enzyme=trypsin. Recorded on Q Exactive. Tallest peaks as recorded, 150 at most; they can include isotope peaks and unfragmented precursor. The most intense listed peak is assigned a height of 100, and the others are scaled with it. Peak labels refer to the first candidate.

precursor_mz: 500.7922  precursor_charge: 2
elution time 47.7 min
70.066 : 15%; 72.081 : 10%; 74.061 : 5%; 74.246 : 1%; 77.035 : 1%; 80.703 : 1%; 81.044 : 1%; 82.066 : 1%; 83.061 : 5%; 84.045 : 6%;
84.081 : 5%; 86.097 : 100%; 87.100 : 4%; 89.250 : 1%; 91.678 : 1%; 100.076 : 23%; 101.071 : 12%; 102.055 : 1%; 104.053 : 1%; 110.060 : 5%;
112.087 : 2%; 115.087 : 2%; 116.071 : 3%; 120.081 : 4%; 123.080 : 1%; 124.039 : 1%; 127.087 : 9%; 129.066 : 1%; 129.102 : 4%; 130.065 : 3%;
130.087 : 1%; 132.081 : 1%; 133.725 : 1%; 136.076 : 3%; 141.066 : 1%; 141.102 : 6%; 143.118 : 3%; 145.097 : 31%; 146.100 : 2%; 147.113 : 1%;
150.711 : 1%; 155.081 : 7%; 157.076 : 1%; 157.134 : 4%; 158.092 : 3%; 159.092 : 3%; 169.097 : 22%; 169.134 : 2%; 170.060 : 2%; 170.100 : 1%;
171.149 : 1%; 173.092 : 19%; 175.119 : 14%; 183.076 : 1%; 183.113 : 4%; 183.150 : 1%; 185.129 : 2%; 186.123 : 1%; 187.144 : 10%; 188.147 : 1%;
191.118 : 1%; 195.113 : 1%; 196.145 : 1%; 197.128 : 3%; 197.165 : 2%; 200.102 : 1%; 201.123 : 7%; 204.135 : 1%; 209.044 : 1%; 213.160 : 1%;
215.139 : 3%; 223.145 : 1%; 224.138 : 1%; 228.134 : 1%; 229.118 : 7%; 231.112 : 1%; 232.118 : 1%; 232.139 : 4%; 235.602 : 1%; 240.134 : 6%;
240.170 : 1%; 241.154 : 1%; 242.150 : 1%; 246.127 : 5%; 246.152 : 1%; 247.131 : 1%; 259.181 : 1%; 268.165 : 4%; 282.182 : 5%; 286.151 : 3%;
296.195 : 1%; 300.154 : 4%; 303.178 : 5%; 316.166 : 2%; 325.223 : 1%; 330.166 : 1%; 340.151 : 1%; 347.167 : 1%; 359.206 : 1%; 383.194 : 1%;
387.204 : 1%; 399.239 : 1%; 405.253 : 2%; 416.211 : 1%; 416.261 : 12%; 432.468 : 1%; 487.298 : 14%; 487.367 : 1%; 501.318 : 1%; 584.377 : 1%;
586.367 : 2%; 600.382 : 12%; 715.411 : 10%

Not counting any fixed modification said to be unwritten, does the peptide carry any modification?
Modifications to report: none.

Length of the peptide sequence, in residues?
Length: 9 residues.

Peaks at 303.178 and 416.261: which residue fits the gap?
Measured gap 113.083 versus residue mass 113.084: a match to leucine or isoleucine (L/I).

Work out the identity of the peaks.
86.097	Imm-L/I
145.097	a2
173.092	b2
487.298	y4
175.119	y1
101.071	Imm-Q
416.261	y3
600.382	y5
187.144	int(TI-CO)
715.411	y6
155.081	b2-H2O
229.118	int(ID)
201.123	int(ID-CO)
84.045	Imm-Q-NH3
74.061	Imm-T
303.178	y2
87.100	Imm-L/I isotope
300.154	int(DLA)
268.165	b3-H2O
157.134	int(LA-CO)
197.128	int(TI-H2O)
286.151	y2-NH3
158.092	y1-NH3
215.139	int(TI)
185.129	int(LA)
112.087	Imm-R-NH3
146.100	a2 isotope
383.194	b4-H2O
330.166	int(TID)
242.150	int(LQ)
188.147	int(TI-CO) isotope
399.239	y3-NH3

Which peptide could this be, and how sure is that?
  ATIDLALQR (secure)

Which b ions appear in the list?
b2.

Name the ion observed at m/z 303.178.
Peak m/z 303.178 -> y2: the last 2 residues (QR), charge 1+.